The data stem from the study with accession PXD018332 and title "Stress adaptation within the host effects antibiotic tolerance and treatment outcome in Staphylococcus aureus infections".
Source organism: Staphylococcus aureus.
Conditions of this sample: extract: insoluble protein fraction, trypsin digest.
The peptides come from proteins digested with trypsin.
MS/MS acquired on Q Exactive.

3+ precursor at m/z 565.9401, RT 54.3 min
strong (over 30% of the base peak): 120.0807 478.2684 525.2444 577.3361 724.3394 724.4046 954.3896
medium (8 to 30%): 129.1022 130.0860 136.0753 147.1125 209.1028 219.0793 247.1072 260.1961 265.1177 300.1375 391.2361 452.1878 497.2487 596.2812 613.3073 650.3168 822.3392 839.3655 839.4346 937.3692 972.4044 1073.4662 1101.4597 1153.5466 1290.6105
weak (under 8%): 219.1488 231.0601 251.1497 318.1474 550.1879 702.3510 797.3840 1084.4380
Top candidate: EYIHAQDDFVSMIK
Posterior probability: 0.99
Modified residues: none
Bonds covered: 10 of 13
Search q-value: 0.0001
Protein match: Protein GlcT (glcT, Q99UC2)
Organism: Staphylococcus aureus
Precursor neutral mass: 1694.798 Da
Marked peaks: y4 at 478.27 | b8-18 at 954.39 | y5 at 577.34 | b4-18 at 525.24 | imm. F at 120.08 | y6 at 724.40 | b6-18 at 724.34 | b5-18 at 596.28 | b9-18 at 1101.46 | y2 at 260.20 | b7-18 at 839.37 | y3 at 391.24 | imm. Y at 136.08 | internal-SM at 219.08 | y1 at 147.11 | b8 at 972.40 | internal-VSM-18 at 300.14 | internal-HA at 209.10 | y10 at 1153.55 | a2 at 265.12 | y11 at 1290.61 | y1-18 at 129.10 | internal-HAQD at 452.19 | y1-17 at 130.09 | y7 at 839.43 | internal-IH at 251.15 | internal-VSM at 318.15 | internal-DD at 231.06 | y12^2 at 702.35